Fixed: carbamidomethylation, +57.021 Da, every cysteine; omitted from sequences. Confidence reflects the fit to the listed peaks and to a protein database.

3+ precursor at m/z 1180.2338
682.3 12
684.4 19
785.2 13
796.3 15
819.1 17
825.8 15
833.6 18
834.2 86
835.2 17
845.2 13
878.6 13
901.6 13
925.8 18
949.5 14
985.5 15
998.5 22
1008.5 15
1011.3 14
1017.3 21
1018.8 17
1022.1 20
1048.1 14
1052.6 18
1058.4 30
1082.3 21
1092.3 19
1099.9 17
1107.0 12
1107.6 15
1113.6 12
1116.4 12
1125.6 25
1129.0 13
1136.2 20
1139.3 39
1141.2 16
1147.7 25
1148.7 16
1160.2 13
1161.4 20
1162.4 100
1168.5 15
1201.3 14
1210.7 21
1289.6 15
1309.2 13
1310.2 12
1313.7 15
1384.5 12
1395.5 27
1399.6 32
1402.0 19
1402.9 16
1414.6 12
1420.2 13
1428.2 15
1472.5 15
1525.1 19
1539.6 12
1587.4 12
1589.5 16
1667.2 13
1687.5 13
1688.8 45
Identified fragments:
684.4: y5
1147.7: y10
1125.6: y21++
1210.7: y23++
1525.1: y29++
1289.6: b13
1688.8: b17
845.2: b17++
1313.7: b26++
1428.2: b29++
1148.7: y10 isotope
Peptide candidates:
1. AASNFPTESTLGLIDGNQYGANGLAYGATNTFFR [90%]
PTMs: none
Elemental formula: C157H232N42O52
Calculated mass: 3537.6801 Da
Mass error: -0.1 ppm
Matched intensity: 18%
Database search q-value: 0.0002
Residues the ladder does not order: A1-F5, P6-L11, G12-L13, I14-N17, Q18-L24, A25-Y26, G27-T29, N30-R34

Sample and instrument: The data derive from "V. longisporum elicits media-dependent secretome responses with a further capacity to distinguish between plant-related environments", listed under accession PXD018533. The origin of the sample is Verticillium longisporum. Sample details: strain: Vl43; material: culture supernatant (exoproteome); medium: simulated xylem medium; time: 4 days in test medium after 4 days pre-culture. The proteins were cleaved with trypsin. Instrument: LTQ Orbitrap Velos; fragmentation: CID. MS2 resolution: low (0.5 m/z tolerance).